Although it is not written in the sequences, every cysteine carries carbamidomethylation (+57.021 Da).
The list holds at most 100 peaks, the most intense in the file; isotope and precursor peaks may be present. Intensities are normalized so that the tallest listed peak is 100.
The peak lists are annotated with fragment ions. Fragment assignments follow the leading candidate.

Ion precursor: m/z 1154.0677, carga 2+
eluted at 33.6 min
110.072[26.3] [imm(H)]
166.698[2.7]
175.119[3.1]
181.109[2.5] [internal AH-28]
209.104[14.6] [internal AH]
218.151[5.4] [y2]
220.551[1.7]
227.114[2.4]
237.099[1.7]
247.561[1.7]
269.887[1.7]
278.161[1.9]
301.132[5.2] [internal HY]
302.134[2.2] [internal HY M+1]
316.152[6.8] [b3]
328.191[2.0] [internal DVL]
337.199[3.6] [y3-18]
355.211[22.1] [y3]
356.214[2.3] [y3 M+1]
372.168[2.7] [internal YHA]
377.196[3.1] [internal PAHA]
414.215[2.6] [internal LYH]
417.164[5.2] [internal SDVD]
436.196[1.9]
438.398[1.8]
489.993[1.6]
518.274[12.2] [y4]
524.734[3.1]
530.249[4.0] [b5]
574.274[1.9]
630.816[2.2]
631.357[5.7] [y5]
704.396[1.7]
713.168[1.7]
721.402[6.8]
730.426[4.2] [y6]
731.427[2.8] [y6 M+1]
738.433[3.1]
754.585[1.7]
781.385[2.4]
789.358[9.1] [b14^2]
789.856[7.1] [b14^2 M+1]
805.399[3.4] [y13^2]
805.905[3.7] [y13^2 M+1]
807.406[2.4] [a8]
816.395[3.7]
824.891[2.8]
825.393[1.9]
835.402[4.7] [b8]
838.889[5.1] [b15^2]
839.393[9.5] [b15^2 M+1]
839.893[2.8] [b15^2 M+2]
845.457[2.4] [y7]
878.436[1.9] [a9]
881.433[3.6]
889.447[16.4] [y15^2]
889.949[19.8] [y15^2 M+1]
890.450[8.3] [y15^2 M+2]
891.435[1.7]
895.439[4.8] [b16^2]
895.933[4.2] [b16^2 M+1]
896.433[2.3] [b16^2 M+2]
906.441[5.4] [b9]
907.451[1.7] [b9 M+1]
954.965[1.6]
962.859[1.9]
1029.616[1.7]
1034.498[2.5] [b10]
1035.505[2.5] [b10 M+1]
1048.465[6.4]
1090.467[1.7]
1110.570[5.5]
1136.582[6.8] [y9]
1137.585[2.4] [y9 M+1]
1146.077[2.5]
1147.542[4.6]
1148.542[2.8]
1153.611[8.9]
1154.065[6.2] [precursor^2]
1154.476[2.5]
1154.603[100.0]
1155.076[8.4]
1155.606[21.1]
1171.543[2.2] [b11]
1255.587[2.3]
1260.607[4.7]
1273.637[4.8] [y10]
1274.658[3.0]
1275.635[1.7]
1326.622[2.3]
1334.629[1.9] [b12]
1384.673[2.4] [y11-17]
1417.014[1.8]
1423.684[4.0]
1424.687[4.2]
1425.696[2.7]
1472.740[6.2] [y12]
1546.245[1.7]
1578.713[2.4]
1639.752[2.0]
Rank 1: ISDVDPAHAQHYQDVLYHAK
Estimated confidence: 0.99
Lower-ranked matches: none close
Mods: none
Monoisotopic mass: 2306.1080 Da
Bonds covered: 14 of 19
Protein: Ras GTPase-activating-like protein IQGAP2 (IQGAP2, Q13576)
Residues: 483-502
Organism: Homo sapiens
Order not shown by the fragments: I1-D3, V4-D5, P6-A7, A19-K20

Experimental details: Sample organism: Homo sapiens. The fragmentation method was HCD.